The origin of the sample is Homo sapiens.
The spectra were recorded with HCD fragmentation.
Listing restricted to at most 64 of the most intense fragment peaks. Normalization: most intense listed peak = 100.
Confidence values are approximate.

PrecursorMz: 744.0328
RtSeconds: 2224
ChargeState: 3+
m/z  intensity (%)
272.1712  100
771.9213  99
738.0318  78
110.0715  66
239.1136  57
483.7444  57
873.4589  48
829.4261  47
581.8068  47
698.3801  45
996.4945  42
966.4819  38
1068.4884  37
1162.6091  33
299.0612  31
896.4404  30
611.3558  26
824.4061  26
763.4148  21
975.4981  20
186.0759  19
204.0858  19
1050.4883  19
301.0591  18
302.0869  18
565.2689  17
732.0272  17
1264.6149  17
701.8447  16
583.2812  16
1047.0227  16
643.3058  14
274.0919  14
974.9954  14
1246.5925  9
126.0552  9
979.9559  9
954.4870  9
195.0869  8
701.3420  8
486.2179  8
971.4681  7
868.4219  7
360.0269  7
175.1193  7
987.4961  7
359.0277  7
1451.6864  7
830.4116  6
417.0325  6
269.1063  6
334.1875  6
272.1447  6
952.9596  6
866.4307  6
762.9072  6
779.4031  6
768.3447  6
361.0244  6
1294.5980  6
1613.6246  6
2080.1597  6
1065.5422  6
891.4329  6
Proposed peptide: HTSLGSPVSSDPVHMSPLEPR - 99%
Formula: C95H152N28O32S
Error: -3.7 ppm
Share of listed intensity explained: 65%
Source protein: Neural proliferation differentiation and control protein 1 (NPDC1, Q9NQX5)
Protein positions: 156-176
Taxon: Homo sapiens
Measured neutral mass: 2229.077 Da
Order not fixed by the main ion series: S3-L4, G5-S6, P7-V8, S10-D11, P17-E19
Assigned peaks: 110.0715 [imm H]; 175.1193 [y1]; 239.1136 [b2]; 269.1063 [int(HM)]; 272.1712 [y2]; 334.1875 [int(PVH)]; 483.7444 [y8^2]; 486.2179 [int(PVSSD)]; 565.2689 [b6-H2O]; 581.8068 [y10^2]; 583.2812 [b6]; 611.3558 [y5]; 698.3801 [y6]; 701.3420 [b14^2]; 738.0318 [parent-H2O^3]; 779.4031 [b8]; 824.4061 [y15^2]; 829.4261 [y7]; 866.4307 [b9]; 896.4404 [y17^2]; 966.4819 [y8]; 979.9559 [b19^2]; 987.4961 [y19-H2O^2]; 996.4945 [y19^2]; 1047.0227 [y20^2]; 1050.4883 [b11-H2O]; 1065.5422 [y9]; 1068.4884 [b11]; 1162.6091 [y10]; 1246.5925 [b13-H2O]; 1264.6149 [b13]; 1451.6864 [y13]